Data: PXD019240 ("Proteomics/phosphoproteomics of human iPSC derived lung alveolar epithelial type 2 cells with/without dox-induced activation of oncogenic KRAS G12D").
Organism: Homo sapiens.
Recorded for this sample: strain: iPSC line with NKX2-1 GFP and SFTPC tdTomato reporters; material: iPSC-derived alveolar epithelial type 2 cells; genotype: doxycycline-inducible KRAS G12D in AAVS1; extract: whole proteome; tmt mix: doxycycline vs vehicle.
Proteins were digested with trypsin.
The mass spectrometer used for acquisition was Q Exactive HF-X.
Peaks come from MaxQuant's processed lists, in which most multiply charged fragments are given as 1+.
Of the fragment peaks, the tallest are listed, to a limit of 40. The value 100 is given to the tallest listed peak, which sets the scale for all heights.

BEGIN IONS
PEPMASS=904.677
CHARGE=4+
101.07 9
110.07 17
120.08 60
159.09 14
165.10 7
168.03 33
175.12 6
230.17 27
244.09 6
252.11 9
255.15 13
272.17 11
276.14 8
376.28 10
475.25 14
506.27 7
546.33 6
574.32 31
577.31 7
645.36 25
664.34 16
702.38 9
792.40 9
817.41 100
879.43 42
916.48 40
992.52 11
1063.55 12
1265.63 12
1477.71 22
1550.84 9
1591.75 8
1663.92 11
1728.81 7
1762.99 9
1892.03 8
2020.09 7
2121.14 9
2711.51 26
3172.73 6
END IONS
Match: [TMT6plex]-MNVAGDVFQNGESATHHNPDSWISQSASFPR - confident, 99%
Molecular formula: C153[13C]4H232N45[15N]O51S
Calculated monoisotopic mass: 3614.6800 Da
Intensity explained: 81%
Cleavages seen: 19 of 30
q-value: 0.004
Species: Homo sapiens
Measured neutral mass: 3614.679 Da
Identified fragments: b6 817.41, immonium F 120.08, y8 879.43, b7 916.48, b3 574.32, tag ion 230.17, b4 645.36, y13 1477.71, immonium H 110.07, y6 664.34, b2 475.25, immonium W 159.09, y2-NH3 255.15, y11 1265.63, b8 1063.55, y9 992.52, y2 272.17, b5 702.38, internal HN 252.11, immonium Q 101.07, y7 792.40, internal FQ 276.14, y14 1591.75, y5 577.31, y4 506.27, y15 1728.81, internal AGD 244.09, a3 546.33, y1 175.12